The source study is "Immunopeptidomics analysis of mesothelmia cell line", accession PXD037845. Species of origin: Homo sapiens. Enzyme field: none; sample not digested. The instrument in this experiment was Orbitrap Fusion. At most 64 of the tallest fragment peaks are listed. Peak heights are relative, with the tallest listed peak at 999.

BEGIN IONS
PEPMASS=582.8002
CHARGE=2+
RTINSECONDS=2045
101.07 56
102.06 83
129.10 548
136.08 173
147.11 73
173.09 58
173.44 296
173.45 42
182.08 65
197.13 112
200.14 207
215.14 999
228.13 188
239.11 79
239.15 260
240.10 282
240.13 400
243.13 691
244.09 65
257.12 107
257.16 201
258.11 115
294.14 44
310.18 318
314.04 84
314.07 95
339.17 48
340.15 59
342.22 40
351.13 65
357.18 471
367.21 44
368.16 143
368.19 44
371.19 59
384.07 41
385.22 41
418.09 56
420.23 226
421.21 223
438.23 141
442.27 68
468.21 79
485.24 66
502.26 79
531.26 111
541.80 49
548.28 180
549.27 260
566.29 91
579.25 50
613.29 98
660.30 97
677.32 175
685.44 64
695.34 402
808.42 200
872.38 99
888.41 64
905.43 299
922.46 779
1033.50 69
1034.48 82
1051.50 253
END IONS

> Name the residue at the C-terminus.
Tyrosine, written Y.

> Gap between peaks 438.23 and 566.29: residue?
Peak-to-peak difference 128.06; matches glutamine (Q), residue mass 128.06.

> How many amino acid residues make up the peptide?
Residue count: 9.

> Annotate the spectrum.
y1 +Y (182.08) | y2 +K (310.18) | y3 +Q (438.23) | y4 +Q (566.29) | y5 +E (695.34) | y6 +L (808.42) | y7 +N (922.46) | y8 +E (1051.50) | b2 +LE (243.13) | b3 +N (357.18) | y3-H2O (420.23) | y3-NH3 (421.21) | y4-H2O (548.28) | y4-NH3 (549.27) | y5-H2O (677.32) | y7-NH3 (905.43) | y8-H2O (1033.50) | y8-NH3 (1034.48) | b3-H2O (339.17) | b3-NH3 (340.15) | a2 (215.14) | internal NL-CO (200.14) | internal NL (228.13) | internal EQ-H2O (240.10) | internal EN (244.09) | internal QQ (257.12) | internal QK (257.16) | internal EQ (258.11) | internal LEQ (371.19) | internal QQK (385.22) | internal NLEQ (485.24) | Imm-Q (101.07) | Imm-E (102.06) | Imm-Y (136.08)

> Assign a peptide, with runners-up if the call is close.
LENLEQQKY (0.99)

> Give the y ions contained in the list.
y1, y2, y3, y4, y5, y6, y7 and y8.

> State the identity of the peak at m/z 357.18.
Peak at m/z 357.18, assigned b3: the first 3 residues (LEN), charge 1+.

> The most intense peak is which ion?
m/z 215.14: a2, the first 2 residues (LE), charge 1+, minus CO.

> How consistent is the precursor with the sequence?
We calculate m/z 582.7984, so the error is +3.1 ppm.